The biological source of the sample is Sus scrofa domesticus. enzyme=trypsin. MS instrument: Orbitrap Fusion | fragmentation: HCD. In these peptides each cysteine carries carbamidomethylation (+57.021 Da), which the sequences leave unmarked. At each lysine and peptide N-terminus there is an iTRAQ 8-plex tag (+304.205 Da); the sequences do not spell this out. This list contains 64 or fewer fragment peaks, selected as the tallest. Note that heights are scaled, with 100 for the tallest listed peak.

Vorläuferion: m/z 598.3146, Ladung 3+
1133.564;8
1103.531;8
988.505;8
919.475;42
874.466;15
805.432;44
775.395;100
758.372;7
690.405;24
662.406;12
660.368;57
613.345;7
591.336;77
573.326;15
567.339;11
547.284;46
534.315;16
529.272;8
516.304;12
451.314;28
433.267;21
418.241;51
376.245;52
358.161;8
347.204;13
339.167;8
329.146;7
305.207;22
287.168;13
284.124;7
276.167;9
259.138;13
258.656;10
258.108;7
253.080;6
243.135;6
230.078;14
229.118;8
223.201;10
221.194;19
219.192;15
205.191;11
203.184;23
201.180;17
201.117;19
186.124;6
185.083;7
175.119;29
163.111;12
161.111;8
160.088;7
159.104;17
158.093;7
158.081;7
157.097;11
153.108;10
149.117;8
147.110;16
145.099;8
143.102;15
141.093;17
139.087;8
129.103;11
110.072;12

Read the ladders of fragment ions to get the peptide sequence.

A precursor at m/z 598.3146 with charge 3+ means a neutral mass of 1791.922 Da.

Reading the y ions from the C-terminus, with water plus a proton (19.018) as the start:
y1 175.119: +156.101 = R
y2 276.167: +101.048 = T
y3 347.204: +71.037 = A
y4 418.241: +71.037 = A
y5 547.284: +129.043 = E
y6 660.368: +113.084 = L/I
y7 775.395: +115.027 = D
y8 874.466: +99.071 = V
y9 988.505: +114.039 = N
y10 1103.531: +115.026 = D
Final y -> MH+: 689.40 = a gap, not read here

b series, read from the N-terminus, beginning at a proton (1.007):
b1 376.245: +375.238 = A with the terminal +304.21
b2 433.267: +57.022 = G
b3 534.315: +101.048 = T
b4 591.336: +57.021 = G
b5 690.405: +99.069 = V
b6 805.432: +115.027 = D
b7 919.475: +114.043 = N
b9 1133.564: +214.089 = a gap that may be D + V (this step gives no order)

Match: AGTGVDNVDLEAATR, calculated mass 1791.927 Da. Telling L from I takes more than these masses.

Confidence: 0.99
Marked peaks: 129.10 -> internal GV-CO, 157.10 -> internal GV, 158.09 -> y1-NH3, 175.12 -> y1, 229.12 -> internal DL, 230.08 -> internal DN, 243.14 -> internal LE, 259.14 -> y2-NH3, 276.17 -> y2, 329.15 -> internal VDN, 347.20 -> y3, 358.16 -> internal DLE, 376.25 -> b1, 418.24 -> y4, 433.27 -> b2, 516.30 -> b3-H2O, 529.27 -> y5-H2O, 534.32 -> b3, 547.28 -> y5, 573.33 -> b4-H2O, 591.34 -> b4, 660.37 -> y6, 690.41 -> b5, 758.37 -> y7-NH3, 775.40 -> y7, 805.43 -> b6, 874.47 -> y8, 919.48 -> b7, 988.51 -> y9, 1103.53 -> y10, 1133.56 -> b9